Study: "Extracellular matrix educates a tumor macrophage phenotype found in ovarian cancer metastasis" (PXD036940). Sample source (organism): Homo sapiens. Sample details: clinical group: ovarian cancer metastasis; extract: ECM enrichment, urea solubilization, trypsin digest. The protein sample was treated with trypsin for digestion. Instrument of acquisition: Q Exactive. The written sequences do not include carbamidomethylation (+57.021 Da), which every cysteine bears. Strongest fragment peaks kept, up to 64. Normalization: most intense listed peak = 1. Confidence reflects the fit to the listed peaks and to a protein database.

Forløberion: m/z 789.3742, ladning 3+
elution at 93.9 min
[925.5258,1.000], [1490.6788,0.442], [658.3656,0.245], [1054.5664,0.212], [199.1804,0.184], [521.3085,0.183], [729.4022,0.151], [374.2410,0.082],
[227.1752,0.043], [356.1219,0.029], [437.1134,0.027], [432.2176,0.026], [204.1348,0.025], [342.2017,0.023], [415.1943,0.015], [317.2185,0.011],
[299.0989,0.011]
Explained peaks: 204.1348 (y2); 317.2185 (y3); 374.2410 (y4); 521.3085 (y5); 658.3656 (y6); 729.4022 (y7); 925.5258 (y9); 1054.5664 (y10); 1490.6788 (y13); 227.1752 (b2); 342.2017 (b3); 199.1804 (a2); 437.1134 (int(CEM(+15.99)))
Potential peptides:
1. IIDGGSGYLCEM(+15.99)EPVAHFGLGK, 0.99
Mods: oxidation on M12
Formula: C104H160N26O33S2
Intensity explained: 97%
Bond coverage: 11 of 21
Protein match: Cartilage acidic protein 1 (CRTAC1, Q9NQ79)
Taxon: Homo sapiens
Precursor neutral mass: 2365.101 Da